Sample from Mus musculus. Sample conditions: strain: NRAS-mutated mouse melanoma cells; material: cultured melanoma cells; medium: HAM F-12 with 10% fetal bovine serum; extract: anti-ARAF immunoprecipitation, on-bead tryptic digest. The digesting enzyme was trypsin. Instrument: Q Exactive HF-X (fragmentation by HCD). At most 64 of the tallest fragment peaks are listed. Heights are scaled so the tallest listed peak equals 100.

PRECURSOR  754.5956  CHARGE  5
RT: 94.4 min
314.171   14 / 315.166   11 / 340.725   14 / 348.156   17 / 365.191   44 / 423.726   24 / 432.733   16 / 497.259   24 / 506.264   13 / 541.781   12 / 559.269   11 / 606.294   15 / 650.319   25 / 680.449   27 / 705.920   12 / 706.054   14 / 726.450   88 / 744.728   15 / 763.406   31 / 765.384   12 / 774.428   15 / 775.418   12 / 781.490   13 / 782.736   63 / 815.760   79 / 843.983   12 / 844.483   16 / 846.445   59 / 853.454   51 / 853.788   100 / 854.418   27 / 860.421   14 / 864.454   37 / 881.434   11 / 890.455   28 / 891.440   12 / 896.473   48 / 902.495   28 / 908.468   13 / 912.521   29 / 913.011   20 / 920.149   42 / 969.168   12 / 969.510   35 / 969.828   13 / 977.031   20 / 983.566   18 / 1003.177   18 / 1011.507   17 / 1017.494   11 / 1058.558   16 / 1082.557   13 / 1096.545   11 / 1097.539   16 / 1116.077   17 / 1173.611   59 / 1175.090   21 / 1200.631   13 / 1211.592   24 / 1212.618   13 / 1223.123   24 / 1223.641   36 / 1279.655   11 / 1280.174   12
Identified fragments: [(726.450, "y6"), (983.566, "y8 +EK"), (705.920, "y12^2"), (843.983, "y14^2 +YI"), (912.521, "y15^2 +H"), (977.031, "y16^2 +E"), (1058.558, "y17^2 +Y"), (706.054, "y17^3"), (1116.077, "y18^2 +D"), (1173.611, "y19^2 +D"), (782.736, "y19^3"), (1223.123, "y20^2 +V"), (815.760, "y20^3"), (1279.655, "y21^2 +L"), (853.454, "y21^3"), (896.473, "y22^3 +E"), (920.149, "y23^3 +A"), (969.168, "y24^3 +F"), (365.191, "b3 +VHQ"), (650.319, "b6 +PST"), (763.406, "b7 +L"), (864.454, "b8 +T"), (432.733, "b8^2"), (1011.507, "b9 +F"), (506.264, "b9^2"), (1082.557, "b10 +A"), (541.781, "b10^2"), (1211.592, "b11 +E"), (606.294, "b11^2"), (846.445, "b8-H2O"), (423.726, "b8-H2O^2"), (497.259, "b9-H2O^2"), (314.171, "internal-AEL"), (315.166, "internal-KEG"), (348.156, "internal-FAE"), (844.483, "y14^2+i"), (853.788, "y21^3+i"), (969.510, "y24^3+i")]
First choice: VHQPSTLTFAELVDDYEHYIKEGLEKPVEIIR
Certainty: very strong, 99%
Not ruled out: none found
Chemical formula: C172H266N42O53
Calculated monoisotopic mass: 3767.9410 Da
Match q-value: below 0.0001
Protein match: Probable ATP-dependent RNA helicase DDX20 (Ddx20, Q9JJY4)